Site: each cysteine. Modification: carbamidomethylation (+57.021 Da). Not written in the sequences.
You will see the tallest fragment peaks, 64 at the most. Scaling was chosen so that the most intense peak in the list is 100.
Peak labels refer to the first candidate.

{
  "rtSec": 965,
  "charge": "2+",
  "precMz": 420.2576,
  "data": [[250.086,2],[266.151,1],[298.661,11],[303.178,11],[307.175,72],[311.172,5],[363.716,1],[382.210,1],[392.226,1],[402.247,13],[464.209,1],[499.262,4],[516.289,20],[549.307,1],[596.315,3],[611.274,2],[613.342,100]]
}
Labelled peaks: 298.661 = y6-NH3++, 303.178 = y3, 307.175 = y6++, 311.172 = internal PNV, 363.716 = y7++, 382.210 = internal PNVA, 402.247 = y4, 499.262 = y5-NH3, 516.289 = y5, 596.315 = y6-NH3, 613.342 = y6
Match: IIPNVAGR
ID confidence: almost certain, 99%
PTMs: none
Chemical formula: C37H66N12O10
Error: -2.2 ppm
Matched intensity: 96%
Backbone bonds with an ion: 5 of 7
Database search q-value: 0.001
Protein: General secretion pathway protein E, N-terminal domain protein (MXAN_4667, Q1D3E0)
Species: Myxococcus xanthus
Order taken from the database: A6-R8

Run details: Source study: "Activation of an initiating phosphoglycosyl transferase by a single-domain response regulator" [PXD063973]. Source species: Myxococcus xanthus DK 1622. Sample details: strain: DK1622 background; material: cells. The digestion used trypsin. Fragmentation by HCD; spectra measured on Orbitrap Exploris 480.